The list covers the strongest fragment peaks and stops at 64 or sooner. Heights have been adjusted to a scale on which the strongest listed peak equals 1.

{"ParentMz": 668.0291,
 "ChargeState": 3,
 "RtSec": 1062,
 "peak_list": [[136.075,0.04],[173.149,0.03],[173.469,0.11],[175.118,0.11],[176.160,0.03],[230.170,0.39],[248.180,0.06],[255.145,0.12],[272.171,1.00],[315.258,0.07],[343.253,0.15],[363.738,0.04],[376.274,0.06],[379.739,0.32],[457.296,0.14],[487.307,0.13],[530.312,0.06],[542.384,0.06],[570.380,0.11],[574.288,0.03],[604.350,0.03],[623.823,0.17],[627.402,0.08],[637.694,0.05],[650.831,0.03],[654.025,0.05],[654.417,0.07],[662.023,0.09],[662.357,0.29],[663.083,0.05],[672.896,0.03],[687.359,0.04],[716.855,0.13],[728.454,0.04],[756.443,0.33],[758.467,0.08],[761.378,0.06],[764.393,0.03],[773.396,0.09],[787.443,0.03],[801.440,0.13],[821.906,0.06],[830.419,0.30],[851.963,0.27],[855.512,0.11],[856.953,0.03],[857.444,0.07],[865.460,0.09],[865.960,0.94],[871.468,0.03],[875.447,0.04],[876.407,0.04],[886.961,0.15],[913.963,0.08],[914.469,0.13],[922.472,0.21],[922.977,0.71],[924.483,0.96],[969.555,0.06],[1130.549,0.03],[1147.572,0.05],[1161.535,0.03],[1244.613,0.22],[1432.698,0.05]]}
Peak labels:
ion	m/z
y2	272.171
b11(2+)	865.960
whole tag	230.170
b5	756.443
y4(2+)	379.739
y12(2+)	830.419
p-NH3(3+)	662.357
b9	1244.613
y8(2+)	623.823
b1	343.253
b2	457.296
internal K[TMT6plex]E	487.307
y10(2+)	716.855
b10(2+)	801.440
y2-NH3	255.145
y1	175.118
b6	855.512
b3	570.380
p-H2O(3+)	662.023
y11(2+)	773.396
b4	627.402
y4	758.467
a1	315.258
b11-NH3(2+)	857.444
a3	542.384
b7	969.555
y12-NH3(2+)	821.906
y7	1147.572
y10	1432.698
a5	728.454
y7(2+)	574.288
b11-H2O(2+)	856.953
y7-NH3	1130.549
y11-H2O(2+)	764.393
ID: [TMT6plex]-LNIGEVNC[Carbamidomethyl]DK[TMT6plex]EPR - 0.99
Formula: C79[13C]8H146N22[15N]2O27S; Precursor error: -3.2 ppm; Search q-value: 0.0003; Precursor neutral mass: 2001.065 Da

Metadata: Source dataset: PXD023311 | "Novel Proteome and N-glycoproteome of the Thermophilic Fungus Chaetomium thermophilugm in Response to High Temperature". Sample origin: Thermochaetoides thermophila. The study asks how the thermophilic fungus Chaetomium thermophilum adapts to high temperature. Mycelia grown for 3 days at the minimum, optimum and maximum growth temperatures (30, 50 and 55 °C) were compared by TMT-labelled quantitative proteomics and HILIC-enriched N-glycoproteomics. Digestion of the proteins employed trypsin. The fragmentation method was HCD, and the measurements were made on Q Exactive Plus.